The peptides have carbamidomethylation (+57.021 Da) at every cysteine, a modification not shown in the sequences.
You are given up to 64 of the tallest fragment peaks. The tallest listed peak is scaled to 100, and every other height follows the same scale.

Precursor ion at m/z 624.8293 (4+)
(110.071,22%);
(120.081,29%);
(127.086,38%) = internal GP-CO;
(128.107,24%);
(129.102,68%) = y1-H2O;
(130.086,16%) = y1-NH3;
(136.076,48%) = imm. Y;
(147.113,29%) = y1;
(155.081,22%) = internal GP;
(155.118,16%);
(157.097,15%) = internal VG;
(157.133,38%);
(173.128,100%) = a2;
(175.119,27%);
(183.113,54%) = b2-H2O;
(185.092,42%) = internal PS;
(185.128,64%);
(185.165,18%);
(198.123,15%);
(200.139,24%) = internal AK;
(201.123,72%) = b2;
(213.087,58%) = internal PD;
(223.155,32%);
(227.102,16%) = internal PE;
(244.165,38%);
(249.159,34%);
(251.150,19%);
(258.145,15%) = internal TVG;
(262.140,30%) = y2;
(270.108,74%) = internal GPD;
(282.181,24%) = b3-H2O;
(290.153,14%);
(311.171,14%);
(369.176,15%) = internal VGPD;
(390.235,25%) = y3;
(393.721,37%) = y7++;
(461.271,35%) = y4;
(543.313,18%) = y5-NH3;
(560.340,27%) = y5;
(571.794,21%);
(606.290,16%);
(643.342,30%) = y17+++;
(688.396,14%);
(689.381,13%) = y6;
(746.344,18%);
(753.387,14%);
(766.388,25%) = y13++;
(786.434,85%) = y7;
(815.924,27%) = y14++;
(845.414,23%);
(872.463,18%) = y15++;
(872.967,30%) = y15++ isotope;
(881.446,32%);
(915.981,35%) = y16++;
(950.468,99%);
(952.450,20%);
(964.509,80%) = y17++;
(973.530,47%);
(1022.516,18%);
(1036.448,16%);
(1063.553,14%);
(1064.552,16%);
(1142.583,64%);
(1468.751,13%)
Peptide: VTVGPDPSLVYRPDVDPEVAKDK (confidence 0.99)
Elemental formula: C111H178N28O37
Calculated mass: 2495.2908 Da
Share of listed intensity explained: 59%
Backbone bonds with an ion: 13 of 22
Protein match: Inositol oxygenase (MIOX, Q9UGB7)
Protein's organism: Homo sapiens
Neutral mass: 2495.288 Da

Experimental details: The origin of the sample is Homo sapiens. Conditions of this sample: clinical group: histologically normal; time: adult; material: kidney; extract: SDS-PAGE gel protein fractionation; method: gel fractionation, LTQ Orbitrap Elite; fraction: 25. The digestion used trypsin. Fragmentation mode: HCD.